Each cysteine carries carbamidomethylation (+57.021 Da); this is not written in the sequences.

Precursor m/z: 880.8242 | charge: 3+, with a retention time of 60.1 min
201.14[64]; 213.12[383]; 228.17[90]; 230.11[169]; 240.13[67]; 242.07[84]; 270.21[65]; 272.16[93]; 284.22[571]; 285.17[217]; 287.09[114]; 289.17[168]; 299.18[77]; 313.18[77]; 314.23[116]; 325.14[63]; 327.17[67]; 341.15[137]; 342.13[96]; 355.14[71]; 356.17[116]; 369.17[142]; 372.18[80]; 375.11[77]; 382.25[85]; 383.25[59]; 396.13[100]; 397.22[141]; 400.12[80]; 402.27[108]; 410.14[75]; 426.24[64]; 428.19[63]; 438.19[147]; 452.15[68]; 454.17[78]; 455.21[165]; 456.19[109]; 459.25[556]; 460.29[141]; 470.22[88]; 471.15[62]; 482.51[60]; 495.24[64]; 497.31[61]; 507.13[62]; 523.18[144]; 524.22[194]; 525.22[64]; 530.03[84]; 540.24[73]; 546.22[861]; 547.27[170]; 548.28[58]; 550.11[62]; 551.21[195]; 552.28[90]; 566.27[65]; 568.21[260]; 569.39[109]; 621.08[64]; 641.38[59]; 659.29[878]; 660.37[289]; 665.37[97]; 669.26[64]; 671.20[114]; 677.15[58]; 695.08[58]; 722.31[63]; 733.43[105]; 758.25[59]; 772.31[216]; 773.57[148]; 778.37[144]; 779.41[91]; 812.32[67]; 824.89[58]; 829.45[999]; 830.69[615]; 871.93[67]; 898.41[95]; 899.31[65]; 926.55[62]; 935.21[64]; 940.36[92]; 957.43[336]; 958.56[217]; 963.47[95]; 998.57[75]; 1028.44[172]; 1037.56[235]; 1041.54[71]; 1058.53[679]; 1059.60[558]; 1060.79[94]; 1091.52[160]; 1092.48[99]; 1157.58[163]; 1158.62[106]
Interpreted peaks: y2 289.17; y3 402.27; y4 459.25; y4++ 230.11; y5 546.22; y6 659.29; y7 772.31; y8 829.45; y9 957.43; y10 1058.53; y11 1157.58; b2 213.12; b3 284.22; b4 397.22; b5 454.17; b6 568.21; b7 665.37; b8 778.37; b10 963.47; b11 1091.52; y6-H2O 641.38; y10-NH3 1041.54; b6-NH3 551.21; b15-H2O++ 733.43; a4 369.17; a5 426.24; a6 540.24; y4 13C 460.29; y5 13C 547.27; b6-NH3 13C 552.28; b6 13C 569.39; y6 13C 660.37; b8 13C 779.41; y9 13C 958.56; y10 13C 1059.60; b11 13C 1092.48; y11 13C 1158.62
Possible identities:
1. VIAIGNPLGQQFSGTVTQGIISGLNR (confidence 99%)
Mods: none
Molecular formula: C116H194N34O36
Calculated mass: 2639.4395 Da
Precursor mass error: +4.3 ppm
Share of listed intensity explained: 61%
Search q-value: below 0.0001
Species: Bacillus subtilis

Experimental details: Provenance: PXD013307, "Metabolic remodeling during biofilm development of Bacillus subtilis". The specimen is from Bacillus subtilis subsp. subtilis NCIB 3610 = ATCC 6051 = DSM 10. The sample: strain: NCIB 3610; material: pellicle biofilm cells; time: 28 h. Protein digestion was performed with trypsin. The method of fragmentation was HCD. Fragment m/z values are accurate only to about 0.5.